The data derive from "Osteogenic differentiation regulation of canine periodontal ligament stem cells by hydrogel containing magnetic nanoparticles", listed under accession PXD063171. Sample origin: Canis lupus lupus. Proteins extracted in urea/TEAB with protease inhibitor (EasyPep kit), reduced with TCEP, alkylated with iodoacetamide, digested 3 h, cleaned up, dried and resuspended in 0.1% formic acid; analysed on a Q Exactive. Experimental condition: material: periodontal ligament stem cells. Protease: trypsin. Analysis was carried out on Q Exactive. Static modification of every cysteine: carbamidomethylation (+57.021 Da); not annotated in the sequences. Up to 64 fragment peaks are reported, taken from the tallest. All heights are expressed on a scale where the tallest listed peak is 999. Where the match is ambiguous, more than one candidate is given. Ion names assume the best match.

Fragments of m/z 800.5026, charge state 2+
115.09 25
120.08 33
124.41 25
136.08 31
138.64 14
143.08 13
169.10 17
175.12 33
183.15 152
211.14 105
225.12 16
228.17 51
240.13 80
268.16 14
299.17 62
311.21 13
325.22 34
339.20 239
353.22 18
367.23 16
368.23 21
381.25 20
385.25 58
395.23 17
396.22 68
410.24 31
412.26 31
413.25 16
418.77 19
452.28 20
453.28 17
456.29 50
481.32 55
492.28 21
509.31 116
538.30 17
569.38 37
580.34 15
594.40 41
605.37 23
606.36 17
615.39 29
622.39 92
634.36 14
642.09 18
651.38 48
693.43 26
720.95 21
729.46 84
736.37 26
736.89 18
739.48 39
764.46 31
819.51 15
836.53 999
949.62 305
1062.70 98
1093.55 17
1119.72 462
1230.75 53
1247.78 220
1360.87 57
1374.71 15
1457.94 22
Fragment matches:
a(2): 115.09
b(2): 143.08
int AP: 169.10
y(1): 175.12
int PL-CO: 183.15
int PL: 211.14
b(3): 240.13
int LPG: 268.16
int LQG: 299.17
a(4): 325.22
int PLQ: 339.20
b(4): 353.22
y(3)-NH3: 368.23
int GLLP: 381.25
y(3): 385.25
int PLQG: 396.22
int APLQ: 410.24
int LQGL: 412.26
y(8)++: 418.77
int PGLLA: 452.28
y(4): 456.29
int PLQGL: 509.31
b(6): 538.30
y(5): 569.38
int PLQGLL: 622.39
b(7)-NH3: 634.36
b(7): 651.38
y(14)-NH3++: 720.95
y(14)++: 729.46
y(7): 739.48
b(8): 764.46
y(8)-NH3: 819.51
y(8): 836.53
y(9): 949.62
y(10): 1062.70
y(11): 1119.72
y(12)-NH3: 1230.75
y(12): 1247.78
y(13): 1360.87
Candidate: AAPLQGLLPGLLAPLR [0.99]
Calculated monoisotopic mass: 1598.9872 Da | Precursor error: +2.2 ppm | Intensity explained: 87% | Bonds covered: 12 of 15 | Organism: Canis lupus